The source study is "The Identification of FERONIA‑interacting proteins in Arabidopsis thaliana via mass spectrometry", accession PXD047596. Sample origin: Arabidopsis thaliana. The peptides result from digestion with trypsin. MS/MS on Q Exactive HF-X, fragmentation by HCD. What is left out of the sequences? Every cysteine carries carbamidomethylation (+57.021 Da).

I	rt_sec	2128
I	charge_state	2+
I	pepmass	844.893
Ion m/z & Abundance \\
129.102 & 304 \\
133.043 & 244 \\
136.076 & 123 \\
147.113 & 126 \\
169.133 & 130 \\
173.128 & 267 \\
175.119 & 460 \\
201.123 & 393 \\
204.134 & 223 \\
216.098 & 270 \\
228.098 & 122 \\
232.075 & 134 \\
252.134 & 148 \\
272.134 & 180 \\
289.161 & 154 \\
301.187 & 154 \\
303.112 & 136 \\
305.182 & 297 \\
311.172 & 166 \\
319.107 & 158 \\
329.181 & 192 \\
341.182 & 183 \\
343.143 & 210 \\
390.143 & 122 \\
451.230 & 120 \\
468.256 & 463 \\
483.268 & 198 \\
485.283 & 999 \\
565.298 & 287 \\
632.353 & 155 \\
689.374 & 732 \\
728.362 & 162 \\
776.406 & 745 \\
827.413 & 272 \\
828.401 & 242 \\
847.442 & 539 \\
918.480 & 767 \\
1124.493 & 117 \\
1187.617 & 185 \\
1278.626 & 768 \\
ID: TGGLMKEEDYPYTGK
Confidence in the match: confident, 99%
Modified residues: none
Monoisotopic mass: 1687.7763 Da
Intensity explained: 21%
Neutral mass: 1687.771 Da
Residues whose order the peaks leave open: T1-G3, M5-D9, P11-Y12
Peaks accounted for: {"y1-H2O": 129.102, "immonium Y": 136.076, "y1": 147.113, "y2": 204.134, "b3": 216.098, "a4": 301.187, "y3": 305.182, "b4-H2O": 311.172, "b4": 329.181, "y5": 565.298, "y6": 728.362, "b10": 1124.493}